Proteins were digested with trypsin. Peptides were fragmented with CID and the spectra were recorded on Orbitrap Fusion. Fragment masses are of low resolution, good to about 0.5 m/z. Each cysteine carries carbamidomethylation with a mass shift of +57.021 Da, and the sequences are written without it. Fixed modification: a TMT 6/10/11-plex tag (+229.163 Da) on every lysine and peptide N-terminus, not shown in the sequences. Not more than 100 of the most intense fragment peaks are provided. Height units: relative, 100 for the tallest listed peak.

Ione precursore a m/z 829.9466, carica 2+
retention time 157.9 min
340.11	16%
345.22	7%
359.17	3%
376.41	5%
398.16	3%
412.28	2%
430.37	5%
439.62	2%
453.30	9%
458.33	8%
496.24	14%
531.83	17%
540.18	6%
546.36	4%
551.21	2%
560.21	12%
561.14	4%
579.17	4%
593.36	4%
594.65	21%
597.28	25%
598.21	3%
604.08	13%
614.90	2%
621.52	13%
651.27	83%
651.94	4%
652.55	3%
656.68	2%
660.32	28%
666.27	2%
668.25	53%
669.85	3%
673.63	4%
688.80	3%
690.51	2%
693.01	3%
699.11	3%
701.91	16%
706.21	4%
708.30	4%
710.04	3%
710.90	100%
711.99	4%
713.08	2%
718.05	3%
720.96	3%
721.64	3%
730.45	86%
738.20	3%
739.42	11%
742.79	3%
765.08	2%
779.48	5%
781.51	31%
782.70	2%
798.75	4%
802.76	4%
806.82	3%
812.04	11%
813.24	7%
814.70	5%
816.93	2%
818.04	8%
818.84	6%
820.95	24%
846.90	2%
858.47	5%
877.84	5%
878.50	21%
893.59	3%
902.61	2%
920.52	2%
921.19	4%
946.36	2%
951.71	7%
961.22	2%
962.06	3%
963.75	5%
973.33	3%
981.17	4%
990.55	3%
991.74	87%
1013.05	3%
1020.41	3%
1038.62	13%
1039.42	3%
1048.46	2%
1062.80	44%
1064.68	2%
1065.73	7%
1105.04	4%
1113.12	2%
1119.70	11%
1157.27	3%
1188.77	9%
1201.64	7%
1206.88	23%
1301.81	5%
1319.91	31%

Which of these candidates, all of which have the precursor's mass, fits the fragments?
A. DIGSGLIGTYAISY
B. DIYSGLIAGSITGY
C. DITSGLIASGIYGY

B, DIYSGLIAGSITGY.

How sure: almost certain, 99%
Fragment matches:
  340.11 y3
  345.22 b1
  430.37 a2
  453.30 y4
  458.33 b2
  593.36 a3
  597.28 y6
  598.21 y6 13C
  621.52 b3
  668.25 y7
  690.51 b4-H2O
  781.51 y8
  782.70 y8 13C
  820.95 precursor-H2O++
  878.50 b6
  951.71 y10
  991.74 b7
  1038.62 y11
  1039.42 y11 13C
  1062.80 b8
  1119.70 b9
  1188.77 b10-H2O
  1201.64 y12
  1206.88 b10
  1301.81 b11-H2O
  1319.91 b11